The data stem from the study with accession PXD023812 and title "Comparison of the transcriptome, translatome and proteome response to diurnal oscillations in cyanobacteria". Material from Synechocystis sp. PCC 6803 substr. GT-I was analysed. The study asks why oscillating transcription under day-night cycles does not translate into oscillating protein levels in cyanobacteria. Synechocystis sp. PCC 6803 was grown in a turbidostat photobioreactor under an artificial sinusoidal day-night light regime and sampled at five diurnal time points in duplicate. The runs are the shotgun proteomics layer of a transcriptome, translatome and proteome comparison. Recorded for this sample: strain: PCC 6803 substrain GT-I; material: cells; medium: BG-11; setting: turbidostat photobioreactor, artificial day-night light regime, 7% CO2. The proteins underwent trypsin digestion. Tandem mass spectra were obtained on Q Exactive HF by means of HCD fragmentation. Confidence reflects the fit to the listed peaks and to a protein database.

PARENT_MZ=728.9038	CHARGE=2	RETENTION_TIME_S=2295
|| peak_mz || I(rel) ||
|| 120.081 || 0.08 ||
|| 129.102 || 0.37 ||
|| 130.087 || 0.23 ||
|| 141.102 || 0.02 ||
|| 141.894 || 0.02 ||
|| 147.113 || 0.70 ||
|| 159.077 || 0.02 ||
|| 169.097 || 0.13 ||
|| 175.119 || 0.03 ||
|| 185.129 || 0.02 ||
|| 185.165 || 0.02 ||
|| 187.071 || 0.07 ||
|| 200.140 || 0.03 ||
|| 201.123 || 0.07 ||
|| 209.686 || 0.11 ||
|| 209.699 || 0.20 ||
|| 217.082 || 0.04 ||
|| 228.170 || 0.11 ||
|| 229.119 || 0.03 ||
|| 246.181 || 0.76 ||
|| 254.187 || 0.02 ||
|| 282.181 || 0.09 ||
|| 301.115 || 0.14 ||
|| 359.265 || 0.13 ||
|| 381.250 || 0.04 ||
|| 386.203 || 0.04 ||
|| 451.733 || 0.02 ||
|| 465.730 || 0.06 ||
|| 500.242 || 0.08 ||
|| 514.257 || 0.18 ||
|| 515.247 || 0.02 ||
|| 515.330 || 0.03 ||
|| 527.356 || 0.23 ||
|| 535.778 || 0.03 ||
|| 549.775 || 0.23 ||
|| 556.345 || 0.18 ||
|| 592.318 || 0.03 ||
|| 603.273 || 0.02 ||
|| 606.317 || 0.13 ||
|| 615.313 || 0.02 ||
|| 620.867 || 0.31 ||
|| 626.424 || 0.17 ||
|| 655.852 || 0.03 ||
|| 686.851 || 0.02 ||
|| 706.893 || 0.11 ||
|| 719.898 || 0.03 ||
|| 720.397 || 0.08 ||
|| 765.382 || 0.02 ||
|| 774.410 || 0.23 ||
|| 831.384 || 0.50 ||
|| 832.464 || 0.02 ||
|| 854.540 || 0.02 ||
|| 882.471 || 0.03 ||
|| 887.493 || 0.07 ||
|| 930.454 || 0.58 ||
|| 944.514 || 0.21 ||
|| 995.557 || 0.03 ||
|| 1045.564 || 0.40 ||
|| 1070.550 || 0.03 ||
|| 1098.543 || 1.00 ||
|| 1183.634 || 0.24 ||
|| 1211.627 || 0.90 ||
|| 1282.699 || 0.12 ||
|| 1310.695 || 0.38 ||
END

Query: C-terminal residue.
Lysine, symbol K.

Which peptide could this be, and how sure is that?
TDETRLDVPAIVK (99%)

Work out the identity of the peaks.
y1 at 147.113; y2 at 246.181; y3 at 359.265; y5 at 527.356; y6 at 626.424; y8 at 854.540; y10 2+ at 556.345; y11 2+ at 620.867; b2 at 217.082; b5 at 603.273; b7 at 831.384; b8 at 930.454; b8 2+ at 465.730; b9 2+ at 514.257; b10 at 1098.543; b10 2+ at 549.775; b11 at 1211.627; b11 2+ at 606.317; b12 at 1310.695; b12 2+ at 655.852; y1-H2O at 129.102; y1-NH3 at 130.087; y2-H2O at 228.170; a10 at 1070.550; a11 at 1183.634; a12 at 1282.699; precursor-H2O 2+ at 719.898; precursor-NH3 2+ at 720.397; int(PA-CO) at 141.102; int(PA) at 169.097; int(AI) at 185.129; int(LD-CO) at 201.123; int(LD) at 229.119; int(PAI) at 282.181; int(VPAI) at 381.250